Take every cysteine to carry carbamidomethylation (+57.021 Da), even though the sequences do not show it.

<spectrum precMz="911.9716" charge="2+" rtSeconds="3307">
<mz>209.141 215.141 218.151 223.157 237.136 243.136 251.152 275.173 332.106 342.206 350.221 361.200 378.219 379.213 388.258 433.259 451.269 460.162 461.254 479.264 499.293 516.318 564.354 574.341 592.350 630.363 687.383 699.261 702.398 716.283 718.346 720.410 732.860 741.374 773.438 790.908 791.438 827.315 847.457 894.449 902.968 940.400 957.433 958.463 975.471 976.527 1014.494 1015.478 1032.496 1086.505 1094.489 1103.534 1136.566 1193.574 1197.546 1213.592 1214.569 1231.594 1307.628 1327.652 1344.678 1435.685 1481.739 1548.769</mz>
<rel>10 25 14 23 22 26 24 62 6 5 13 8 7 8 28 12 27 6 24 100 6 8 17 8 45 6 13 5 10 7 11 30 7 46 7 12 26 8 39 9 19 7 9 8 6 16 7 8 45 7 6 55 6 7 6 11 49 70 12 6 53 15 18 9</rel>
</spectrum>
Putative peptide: EIVHLQAGQCGNQIGAK - 50%; else EIVHIQAGQCGNQIGAK - 50%
Measured neutral mass: 1821.929 Da
Interpreted peaks for the first candidate: 209.141 VH-CO internal; 215.141 a2; 218.151 y2; 223.157 HL-CO internal; 237.136 VH internal; 243.136 b2; 251.152 HL internal; 275.173 y3; 332.106 CGN internal; 342.206 b3; 350.221 IVH internal; 379.213 HLQ internal; 388.258 y4; 451.269 a4; 460.162 QCGN internal; 461.254 b4-H2O; 479.264 b4; 499.293 y5-NH3; 516.318 y5; 564.354 a5; 574.341 b5-H2O; 592.350 b5; 630.363 y6; 687.383 y7; 702.398 b6-H2O; 718.346 b13^2; 720.410 b6; 732.860 y14-NH3^2; 741.374 y14^2; 773.438 b7-H2O; 790.908 y15^2; 847.457 y16^2; 902.968 parent-H2O^2; 975.471 y9; 976.527 b9; 1015.478 y10-NH3; 1032.496 y10; 1086.505 y11-NH3; 1103.534 y11; 1136.566 b10; 1193.574 b11; 1214.569 y12-NH3; 1231.594 y12; 1307.628 b12; 1327.652 y13-NH3; 1344.678 y13; 1435.685 b13; 1481.739 y14; 1548.769 b14

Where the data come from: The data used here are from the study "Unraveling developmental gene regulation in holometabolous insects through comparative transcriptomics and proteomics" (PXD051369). Sample from Bombyx mori. The sample: material: whole animal; time: egg, freshly laid (white); stage: egg. The protease here was trypsin. Peptides were fragmented with HCD and the spectra were recorded on Orbitrap Exploris 480.